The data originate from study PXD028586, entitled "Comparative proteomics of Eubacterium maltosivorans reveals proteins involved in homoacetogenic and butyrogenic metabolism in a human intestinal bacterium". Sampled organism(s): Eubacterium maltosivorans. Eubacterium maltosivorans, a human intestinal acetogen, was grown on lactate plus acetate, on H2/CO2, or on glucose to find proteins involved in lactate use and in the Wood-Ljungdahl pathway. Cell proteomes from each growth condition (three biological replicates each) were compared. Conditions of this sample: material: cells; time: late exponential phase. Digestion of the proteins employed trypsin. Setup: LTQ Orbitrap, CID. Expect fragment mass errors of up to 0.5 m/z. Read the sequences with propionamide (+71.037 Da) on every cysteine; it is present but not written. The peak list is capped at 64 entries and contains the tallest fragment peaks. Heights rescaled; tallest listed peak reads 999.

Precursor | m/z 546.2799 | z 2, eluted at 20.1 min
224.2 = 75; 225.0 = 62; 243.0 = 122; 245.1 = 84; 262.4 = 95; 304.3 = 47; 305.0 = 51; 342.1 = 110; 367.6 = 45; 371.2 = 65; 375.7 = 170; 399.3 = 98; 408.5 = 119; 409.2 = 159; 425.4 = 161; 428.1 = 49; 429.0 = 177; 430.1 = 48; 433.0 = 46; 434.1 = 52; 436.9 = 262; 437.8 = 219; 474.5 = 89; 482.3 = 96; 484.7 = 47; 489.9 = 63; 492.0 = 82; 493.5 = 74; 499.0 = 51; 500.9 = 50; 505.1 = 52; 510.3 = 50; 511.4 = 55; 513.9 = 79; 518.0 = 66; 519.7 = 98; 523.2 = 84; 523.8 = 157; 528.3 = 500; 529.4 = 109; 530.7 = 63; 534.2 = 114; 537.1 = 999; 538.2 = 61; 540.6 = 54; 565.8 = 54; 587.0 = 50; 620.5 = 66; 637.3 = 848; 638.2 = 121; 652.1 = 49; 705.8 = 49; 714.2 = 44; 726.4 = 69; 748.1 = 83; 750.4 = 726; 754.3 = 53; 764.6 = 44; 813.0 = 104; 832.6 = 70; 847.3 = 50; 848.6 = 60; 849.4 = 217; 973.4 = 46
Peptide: ELVINNM[+15.9949]SR
Probability correct: 0.99
Lower-ranked matches: -
Theoretical neutral mass: 1090.5441 Da; Precursor error: +1.1 ppm; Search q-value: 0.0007; Stretches of unproven order: E1-L2, M7-R9
Annotation:
224.2 = 75 (unknown); 225.0 = 62 (unknown); 243.0 = 122 (b2); 245.1 = 84 (y2-NH3); 262.4 = 95 (y4++ or y2); 304.3 = 47 (unknown); 305.0 = 51 (unknown); 342.1 = 110 (b3); 367.6 = 45 (unknown); 371.2 = 65 (unknown); 375.7 = 170 (y6++); 399.3 = 98 (unknown); 408.5 = 119 (unknown); 409.2 = 159 (y3); 425.4 = 161 (y7++); 428.1 = 49 (unknown); 429.0 = 177 (unknown); 430.1 = 48 (unknown); 433.0 = 46 (unknown); 434.1 = 52 (unknown); 436.9 = 262 (unknown); 437.8 = 219 (unknown); 474.5 = 89 (unknown); 482.3 = 96 (unknown); 484.7 = 47 (unknown); 489.9 = 63 (unknown); 492.0 = 82 (unknown); 493.5 = 74 (unknown); 499.0 = 51 (unknown); 500.9 = 50 (unknown); 505.1 = 52 (unknown); 510.3 = 50 (unknown); 511.4 = 55 (unknown); 513.9 = 79 (unknown); 518.0 = 66 (unknown); 519.7 = 98 (unknown); 523.2 = 84 (y4); 523.8 = 157 (unknown); 528.3 = 500 (unknown); 529.4 = 109 (unknown); 530.7 = 63 (unknown); 534.2 = 114 (unknown); 537.1 = 999 (parent-H2O++); 538.2 = 61 (unknown); 540.6 = 54 (unknown); 565.8 = 54 (unknown); 587.0 = 50 (unknown); 620.5 = 66 (unknown); 637.3 = 848 (y5); 638.2 = 121 (y5 isotope); 652.1 = 49 (unknown); 705.8 = 49 (unknown); 714.2 = 44 (unknown); 726.4 = 69 (unknown); 748.1 = 83 (unknown); 750.4 = 726 (y6); 754.3 = 53 (unknown); 764.6 = 44 (unknown); 813.0 = 104 (unknown); 832.6 = 70 (unknown); 847.3 = 50 (unknown); 848.6 = 60 (unknown); 849.4 = 217 (y7); 973.4 = 46 (unknown)